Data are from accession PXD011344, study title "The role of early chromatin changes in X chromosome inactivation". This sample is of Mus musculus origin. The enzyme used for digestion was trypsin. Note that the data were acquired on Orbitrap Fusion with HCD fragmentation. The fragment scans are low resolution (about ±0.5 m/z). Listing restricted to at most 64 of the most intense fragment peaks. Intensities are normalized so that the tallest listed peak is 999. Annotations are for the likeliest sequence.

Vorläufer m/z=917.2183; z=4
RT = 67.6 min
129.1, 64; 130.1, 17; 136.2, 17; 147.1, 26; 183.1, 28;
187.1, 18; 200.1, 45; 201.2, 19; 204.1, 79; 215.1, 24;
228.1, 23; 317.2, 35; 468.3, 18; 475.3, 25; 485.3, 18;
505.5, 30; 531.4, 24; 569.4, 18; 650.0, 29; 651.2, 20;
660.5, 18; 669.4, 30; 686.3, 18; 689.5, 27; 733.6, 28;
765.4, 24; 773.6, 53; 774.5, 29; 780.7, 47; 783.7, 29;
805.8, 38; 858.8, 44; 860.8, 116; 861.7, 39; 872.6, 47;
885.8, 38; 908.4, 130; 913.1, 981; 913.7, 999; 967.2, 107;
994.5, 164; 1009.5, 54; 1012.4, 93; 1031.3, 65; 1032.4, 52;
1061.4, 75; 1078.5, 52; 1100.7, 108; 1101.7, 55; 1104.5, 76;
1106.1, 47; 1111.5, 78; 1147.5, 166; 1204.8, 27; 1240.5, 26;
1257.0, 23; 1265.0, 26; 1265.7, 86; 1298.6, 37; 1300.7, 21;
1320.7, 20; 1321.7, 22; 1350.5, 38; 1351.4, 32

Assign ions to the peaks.
y1 147.1 | y2 204.1 | y3 317.2 | y5 531.4 | y7 773.6 | y8 872.6 | y9 1009.5 | y9 2+ 505.5 | y11 1300.7 | y17 2+ 967.2 | y18 2+ 1031.3 | y23 2+ 1321.7 | y24 2+ 1350.5 | y27 3+ 994.5 | b2 228.1 | b4 485.3 | b6 686.3 | y1-H2O 129.1 | a2 200.1 | p-H2O 4+ 913.1 | Imm-Y 136.2 | y7 isotope 774.5

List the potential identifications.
{"QVKESNPALGIDCLHKGSNDMQYQHVIETLIGK": 0.99}

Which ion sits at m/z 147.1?
The ion observed at m/z 147.1 is y1. It represents the last residue (K), charge 1+.

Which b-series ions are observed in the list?
b2, b4 and b6.